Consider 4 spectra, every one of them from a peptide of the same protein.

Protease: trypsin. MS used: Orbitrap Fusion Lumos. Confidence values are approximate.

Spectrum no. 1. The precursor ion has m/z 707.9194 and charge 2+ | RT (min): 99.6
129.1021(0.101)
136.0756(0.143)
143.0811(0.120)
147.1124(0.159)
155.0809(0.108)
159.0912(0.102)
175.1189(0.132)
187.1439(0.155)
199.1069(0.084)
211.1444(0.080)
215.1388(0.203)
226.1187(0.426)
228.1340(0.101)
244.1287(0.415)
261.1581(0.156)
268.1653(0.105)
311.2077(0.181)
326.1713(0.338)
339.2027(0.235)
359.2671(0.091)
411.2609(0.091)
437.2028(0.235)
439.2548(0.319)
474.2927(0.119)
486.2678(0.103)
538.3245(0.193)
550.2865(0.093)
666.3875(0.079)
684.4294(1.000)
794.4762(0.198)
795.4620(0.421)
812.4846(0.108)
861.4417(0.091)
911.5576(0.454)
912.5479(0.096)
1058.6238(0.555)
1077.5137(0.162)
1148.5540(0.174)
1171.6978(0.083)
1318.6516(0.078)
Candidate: AATLFVQPLDLVK
Certainty: 0.99
Assigned peaks: y(1)-H2O at 129.1021, b(2) at 143.0811, y(1) at 147.1124, internal TL-CO at 187.1439, internal PL at 211.1444, internal TL at 215.1388, b(3)-H2O at 226.1187, internal VQ at 228.1340, b(3) at 244.1287, internal LF at 261.1581, internal PLD at 326.1713, b(4)-H2O at 339.2027, y(3) at 359.2671, internal PLDL at 439.2548, y(4) at 474.2927, b(5)-H2O at 486.2678, internal PLDLV at 538.3245, y(6) at 684.4294, y(7)-H2O at 794.4762, y(7)-NH3 at 795.4620, y(7) at 812.4846, y(8) at 911.5576, y(9) at 1058.6238, y(10) at 1171.6978

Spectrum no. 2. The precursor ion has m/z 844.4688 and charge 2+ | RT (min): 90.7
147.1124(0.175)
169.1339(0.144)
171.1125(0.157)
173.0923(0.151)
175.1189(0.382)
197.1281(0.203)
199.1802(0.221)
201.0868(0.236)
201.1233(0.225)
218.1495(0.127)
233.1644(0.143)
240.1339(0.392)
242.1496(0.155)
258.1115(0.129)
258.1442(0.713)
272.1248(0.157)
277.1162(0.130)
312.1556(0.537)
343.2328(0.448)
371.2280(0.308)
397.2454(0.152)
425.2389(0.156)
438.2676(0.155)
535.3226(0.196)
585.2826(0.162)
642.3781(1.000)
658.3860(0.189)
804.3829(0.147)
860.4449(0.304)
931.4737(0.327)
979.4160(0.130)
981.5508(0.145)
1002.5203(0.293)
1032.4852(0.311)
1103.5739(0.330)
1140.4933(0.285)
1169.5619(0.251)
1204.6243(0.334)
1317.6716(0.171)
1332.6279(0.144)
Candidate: ISGLITTAASMPVDIAK
Certainty: 0.99
Assigned peaks: y(1) at 147.1124, internal PV-CO at 169.1339, internal GL at 171.1125, internal TA at 173.0923, internal PV at 197.1281, b(2) at 201.1233, y(2) at 218.1495, b(3)-H2O at 240.1339, b(3) at 258.1442, internal PVD at 312.1556, a(4) at 343.2328, b(4) at 371.2280, internal PVDI at 425.2389, y(6) at 642.3781, y(8) at 860.4449, y(10) at 1002.5203, y(11) at 1103.5739, y(12) at 1204.6243

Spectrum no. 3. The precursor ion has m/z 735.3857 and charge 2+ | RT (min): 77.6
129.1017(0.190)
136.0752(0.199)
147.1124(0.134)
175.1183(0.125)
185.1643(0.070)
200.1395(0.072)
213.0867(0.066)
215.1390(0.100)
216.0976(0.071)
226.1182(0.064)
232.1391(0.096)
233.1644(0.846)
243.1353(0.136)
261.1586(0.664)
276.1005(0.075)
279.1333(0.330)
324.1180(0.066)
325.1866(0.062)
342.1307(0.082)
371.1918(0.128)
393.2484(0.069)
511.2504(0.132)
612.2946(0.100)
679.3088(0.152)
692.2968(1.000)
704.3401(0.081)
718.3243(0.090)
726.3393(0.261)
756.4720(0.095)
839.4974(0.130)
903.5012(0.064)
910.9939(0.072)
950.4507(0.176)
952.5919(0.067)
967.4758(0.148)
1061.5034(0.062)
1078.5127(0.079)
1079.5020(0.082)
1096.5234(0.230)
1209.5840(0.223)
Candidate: IFLEQLNTSYNK
Certainty: 0.95
Assigned peaks: y(1)-H2O at 129.1017, Y immonium at 136.0752, y(1) at 147.1124, internal LE-CO at 215.1390, internal NT at 216.0976, a(2) at 233.1644, internal LE at 243.1353, b(2) at 261.1586, internal LEQ at 371.1918, y(4) at 511.2504, y(5) at 612.2946, y(6) at 726.3393, y(8)-NH3 at 950.4507, y(8) at 967.4758, y(9)-H2O at 1078.5127, y(9)-NH3 at 1079.5020, y(9) at 1096.5234

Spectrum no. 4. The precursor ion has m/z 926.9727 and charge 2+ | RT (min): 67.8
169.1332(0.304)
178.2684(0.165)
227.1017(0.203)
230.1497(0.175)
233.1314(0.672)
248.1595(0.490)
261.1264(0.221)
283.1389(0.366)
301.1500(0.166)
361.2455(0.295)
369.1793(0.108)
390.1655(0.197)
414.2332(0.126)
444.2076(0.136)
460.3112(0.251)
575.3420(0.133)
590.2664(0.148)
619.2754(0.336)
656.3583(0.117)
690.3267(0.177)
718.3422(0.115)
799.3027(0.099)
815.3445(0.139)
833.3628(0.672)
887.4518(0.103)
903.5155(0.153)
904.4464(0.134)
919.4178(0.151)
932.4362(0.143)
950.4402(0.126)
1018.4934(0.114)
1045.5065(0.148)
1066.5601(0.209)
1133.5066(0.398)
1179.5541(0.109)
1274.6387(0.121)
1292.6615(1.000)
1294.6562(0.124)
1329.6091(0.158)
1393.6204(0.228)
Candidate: M(ox)IN(deam)GKPEYTGAVDVLTK
Certainty: 0.95
Assigned peaks: internal PE at 227.1017, y(2)-H2O at 230.1497, a(2) at 233.1314, y(2) at 248.1595, b(2) at 261.1264, internal N(deam)GK at 301.1500, y(3) at 361.2455, internal PEY at 390.1655, internal IN(deam)GK at 414.2332, y(4) at 460.3112, y(5) at 575.3420, b(11)²⁺ at 590.2664, y(9) at 903.5155, b(8)-H2O at 932.4362, b(8) at 950.4402, y(10) at 1066.5601, b(11) at 1179.5541, y(12)-H2O at 1274.6387, y(12) at 1292.6615, b(13) at 1393.6204

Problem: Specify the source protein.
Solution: Mitochondrial 2-oxoglutarate/malate carrier protein (g.40966, A0A1B6FLT0, Cuerna arida).

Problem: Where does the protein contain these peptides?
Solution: AATLFVQPLDLVK (23-35), ISGLITTAASMPVDIAK (217-233), MINGKPEYTGAVDVLTK (241-257), IFLEQLNTSYNK (287-298).

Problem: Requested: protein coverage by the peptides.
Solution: 59 of 311 residues, which is 19%.